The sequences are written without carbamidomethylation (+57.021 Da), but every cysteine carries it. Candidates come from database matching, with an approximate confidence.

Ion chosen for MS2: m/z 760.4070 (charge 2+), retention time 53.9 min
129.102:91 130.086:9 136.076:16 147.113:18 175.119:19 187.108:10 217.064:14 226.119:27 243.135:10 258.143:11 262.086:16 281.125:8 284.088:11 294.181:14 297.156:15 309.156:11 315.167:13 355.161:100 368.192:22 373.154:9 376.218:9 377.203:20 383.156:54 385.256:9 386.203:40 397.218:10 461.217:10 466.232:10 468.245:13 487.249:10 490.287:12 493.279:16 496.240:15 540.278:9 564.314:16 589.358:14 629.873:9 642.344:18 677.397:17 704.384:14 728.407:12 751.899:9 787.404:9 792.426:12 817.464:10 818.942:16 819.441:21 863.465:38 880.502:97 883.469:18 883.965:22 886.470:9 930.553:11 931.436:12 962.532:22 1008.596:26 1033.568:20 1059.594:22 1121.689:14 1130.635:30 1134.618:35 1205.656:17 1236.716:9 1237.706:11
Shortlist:
1) ADKATAVADIAAQFK | firm
Mods: none
Molecular formula: C67H110N18O22
Explained intensity: 35%
Bond coverage: 11 of 14
Protein match: Large ribosomal subunit protein uL10 (rplJ, P9WHE7)
Residues: 4-18
Taxon: Mycobacterium tuberculosis
Peak labels: y(1)-H2O 129.102, y(1)-NH3 130.086, y(1) 147.113, y(2) 294.181, b(3)-H2O 297.156, b(3) 315.167, b(4)-H2O 368.192, b(4) 386.203, b(5) 487.249, y(4) 493.279, b(6)-H2O 540.278, y(5) 564.314, y(6) 677.397, p-NH3++ 751.899, y(7) 792.426, y(8) 863.465, y(9) 962.532, y(10) 1033.568, y(11) 1134.618, y(12) 1205.656

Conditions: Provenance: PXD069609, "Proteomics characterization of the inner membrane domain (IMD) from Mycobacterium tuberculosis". In terms of species, the sample is from Mycobacterium tuberculosis TBR27. The digest was prepared with trypsin. Instrument = Q Exactive.